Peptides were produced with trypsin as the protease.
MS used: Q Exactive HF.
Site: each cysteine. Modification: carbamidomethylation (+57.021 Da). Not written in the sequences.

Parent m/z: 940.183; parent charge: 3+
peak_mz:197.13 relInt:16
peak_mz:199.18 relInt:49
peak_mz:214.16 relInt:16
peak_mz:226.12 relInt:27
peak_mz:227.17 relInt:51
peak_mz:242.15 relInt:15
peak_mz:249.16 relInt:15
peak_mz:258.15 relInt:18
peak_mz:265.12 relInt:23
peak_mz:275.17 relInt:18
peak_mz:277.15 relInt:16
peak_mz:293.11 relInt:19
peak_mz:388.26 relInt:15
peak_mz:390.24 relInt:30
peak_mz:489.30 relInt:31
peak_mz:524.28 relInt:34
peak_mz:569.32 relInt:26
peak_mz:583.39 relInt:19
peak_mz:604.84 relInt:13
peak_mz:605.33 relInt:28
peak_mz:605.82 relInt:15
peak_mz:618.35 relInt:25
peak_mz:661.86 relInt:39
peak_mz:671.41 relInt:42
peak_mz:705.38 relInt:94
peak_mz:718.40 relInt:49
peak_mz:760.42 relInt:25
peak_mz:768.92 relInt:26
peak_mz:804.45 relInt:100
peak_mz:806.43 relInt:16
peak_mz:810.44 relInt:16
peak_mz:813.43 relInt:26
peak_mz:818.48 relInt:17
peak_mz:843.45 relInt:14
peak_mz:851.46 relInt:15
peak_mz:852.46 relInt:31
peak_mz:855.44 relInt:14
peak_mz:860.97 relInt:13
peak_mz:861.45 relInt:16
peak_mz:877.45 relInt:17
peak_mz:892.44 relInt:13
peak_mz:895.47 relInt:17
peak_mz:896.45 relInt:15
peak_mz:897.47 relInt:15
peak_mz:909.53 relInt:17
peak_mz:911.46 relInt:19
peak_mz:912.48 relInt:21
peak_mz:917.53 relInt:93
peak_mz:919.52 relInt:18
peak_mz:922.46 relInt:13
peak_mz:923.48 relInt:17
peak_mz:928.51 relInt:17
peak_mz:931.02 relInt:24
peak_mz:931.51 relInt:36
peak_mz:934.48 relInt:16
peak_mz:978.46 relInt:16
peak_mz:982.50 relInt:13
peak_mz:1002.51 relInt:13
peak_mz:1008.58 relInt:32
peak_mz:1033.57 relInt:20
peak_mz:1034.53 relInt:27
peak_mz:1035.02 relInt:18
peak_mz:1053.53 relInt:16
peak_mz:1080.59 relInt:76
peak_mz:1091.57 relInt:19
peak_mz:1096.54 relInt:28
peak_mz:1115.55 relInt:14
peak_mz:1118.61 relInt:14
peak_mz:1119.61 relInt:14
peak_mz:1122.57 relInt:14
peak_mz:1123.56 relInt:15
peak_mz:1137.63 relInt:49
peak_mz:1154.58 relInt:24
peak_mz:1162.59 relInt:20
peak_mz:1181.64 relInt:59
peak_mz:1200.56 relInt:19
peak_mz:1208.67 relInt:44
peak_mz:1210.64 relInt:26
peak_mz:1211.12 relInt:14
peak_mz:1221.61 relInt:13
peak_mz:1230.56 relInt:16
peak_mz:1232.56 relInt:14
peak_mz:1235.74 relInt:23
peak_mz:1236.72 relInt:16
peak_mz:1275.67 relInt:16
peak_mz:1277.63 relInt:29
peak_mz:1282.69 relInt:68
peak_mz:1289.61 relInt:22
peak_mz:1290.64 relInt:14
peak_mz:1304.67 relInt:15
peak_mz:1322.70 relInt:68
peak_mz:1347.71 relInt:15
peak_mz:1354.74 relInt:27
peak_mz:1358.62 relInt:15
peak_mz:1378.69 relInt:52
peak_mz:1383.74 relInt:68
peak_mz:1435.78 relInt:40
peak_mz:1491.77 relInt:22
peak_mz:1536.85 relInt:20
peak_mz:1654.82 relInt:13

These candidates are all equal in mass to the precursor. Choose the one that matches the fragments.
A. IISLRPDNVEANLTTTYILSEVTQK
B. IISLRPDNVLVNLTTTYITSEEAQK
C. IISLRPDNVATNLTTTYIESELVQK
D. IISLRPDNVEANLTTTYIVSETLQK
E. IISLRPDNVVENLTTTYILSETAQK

Answer: D
Matched b and y ions by option: 21 for A, 5 for B, 6 for C, 25 for D and 6 for E.

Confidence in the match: very likely
Annotated peaks:
| m/z | ion |
|---|---|
| 275.17 | y2 |
| 388.26 | y3 |
| 489.30 | y4 |
| 618.35 | y5 |
| 705.38 | y6 |
| 804.45 | y7 |
| 917.53 | y8 |
| 1080.59 | y9 |
| 1181.64 | y10 |
| 1282.69 | y11 |
| 1383.74 | y12 |
| 227.17 | b2 |
| 583.39 | b5 |
| 909.53 | b8 |
| 1008.58 | b9 |
| 1137.63 | b10 |
| 569.32 | b10++ |
| 1208.67 | b11 |
| 604.84 | b11++ |
| 1322.70 | b12 |
| 661.86 | b12++ |
| 1435.78 | b13 |
| 718.40 | b13++ |
| 1536.85 | b14 |
| 768.92 | b14++ |
| 258.15 | y2-NH3 |
| 897.47 | y16-NH3++ |
| 1119.61 | b10-H2O |
| 760.42 | b14-NH3++ |
| 810.44 | b15-H2O++ |
| 860.97 | b16-H2O++ |
| 861.45 | b16-NH3++ |
| 199.18 | a2 |
| 214.16 | int. LQ-CO |
| 242.15 | int. LQ |
| 249.16 | int. YI-CO |
| 265.12 | int. TY |
| 277.15 | int. YI |